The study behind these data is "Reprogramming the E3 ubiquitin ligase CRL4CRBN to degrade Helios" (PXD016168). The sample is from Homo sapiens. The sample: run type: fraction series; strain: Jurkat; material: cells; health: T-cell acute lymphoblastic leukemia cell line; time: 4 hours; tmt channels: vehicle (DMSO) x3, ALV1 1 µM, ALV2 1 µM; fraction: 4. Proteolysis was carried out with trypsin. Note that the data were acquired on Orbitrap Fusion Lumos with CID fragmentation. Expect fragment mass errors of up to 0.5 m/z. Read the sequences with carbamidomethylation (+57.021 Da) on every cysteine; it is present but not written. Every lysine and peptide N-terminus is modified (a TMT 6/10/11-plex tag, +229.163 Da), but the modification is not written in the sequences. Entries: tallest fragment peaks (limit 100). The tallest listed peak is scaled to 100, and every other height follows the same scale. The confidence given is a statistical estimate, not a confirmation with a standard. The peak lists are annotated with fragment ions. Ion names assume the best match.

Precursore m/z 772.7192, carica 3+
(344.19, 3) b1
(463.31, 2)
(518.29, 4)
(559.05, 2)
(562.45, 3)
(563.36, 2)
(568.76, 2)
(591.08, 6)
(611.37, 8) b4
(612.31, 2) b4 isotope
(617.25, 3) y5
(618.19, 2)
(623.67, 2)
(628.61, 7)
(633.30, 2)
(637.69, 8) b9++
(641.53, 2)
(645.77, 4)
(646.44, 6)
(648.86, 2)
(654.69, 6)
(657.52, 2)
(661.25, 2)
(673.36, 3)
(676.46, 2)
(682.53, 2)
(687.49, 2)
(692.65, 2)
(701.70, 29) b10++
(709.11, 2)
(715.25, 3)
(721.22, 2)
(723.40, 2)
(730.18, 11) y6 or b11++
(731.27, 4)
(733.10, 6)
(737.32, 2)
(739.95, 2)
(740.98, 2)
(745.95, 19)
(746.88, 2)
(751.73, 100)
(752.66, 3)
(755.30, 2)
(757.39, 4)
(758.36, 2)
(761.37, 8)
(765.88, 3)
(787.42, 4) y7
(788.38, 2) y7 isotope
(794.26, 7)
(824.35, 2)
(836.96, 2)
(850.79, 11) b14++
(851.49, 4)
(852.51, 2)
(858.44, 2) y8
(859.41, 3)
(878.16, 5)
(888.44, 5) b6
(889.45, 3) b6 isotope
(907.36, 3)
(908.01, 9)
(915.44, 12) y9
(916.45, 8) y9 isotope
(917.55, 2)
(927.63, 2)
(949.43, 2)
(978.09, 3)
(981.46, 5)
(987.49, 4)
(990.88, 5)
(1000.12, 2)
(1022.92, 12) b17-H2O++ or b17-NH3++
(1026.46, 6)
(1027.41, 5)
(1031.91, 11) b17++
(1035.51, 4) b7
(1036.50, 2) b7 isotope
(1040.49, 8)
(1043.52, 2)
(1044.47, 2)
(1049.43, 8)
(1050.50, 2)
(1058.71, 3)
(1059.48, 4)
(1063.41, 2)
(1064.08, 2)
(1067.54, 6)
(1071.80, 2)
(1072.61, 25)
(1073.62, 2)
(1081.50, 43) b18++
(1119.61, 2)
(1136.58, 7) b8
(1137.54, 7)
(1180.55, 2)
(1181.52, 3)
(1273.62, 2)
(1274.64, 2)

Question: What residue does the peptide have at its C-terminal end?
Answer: Histidine, written H.

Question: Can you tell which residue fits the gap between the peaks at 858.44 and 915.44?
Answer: The distance between the peaks is 57.00, which fits the residue mass of glycine (G), 57.02.

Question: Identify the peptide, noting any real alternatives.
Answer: NPAVYNFTHQGAGLNM(ox)TVH
Estimated confidence: very strong, 99%
Other possibilities: none found

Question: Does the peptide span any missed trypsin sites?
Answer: No missed cleavages.

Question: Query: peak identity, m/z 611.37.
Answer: m/z 611.37 is labelled b4, which refers to the first 4 residues (NPAV), charge 1+.

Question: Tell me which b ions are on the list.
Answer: b1, b4, b6, b7, b8, b9, b10, b14, b17 and b18.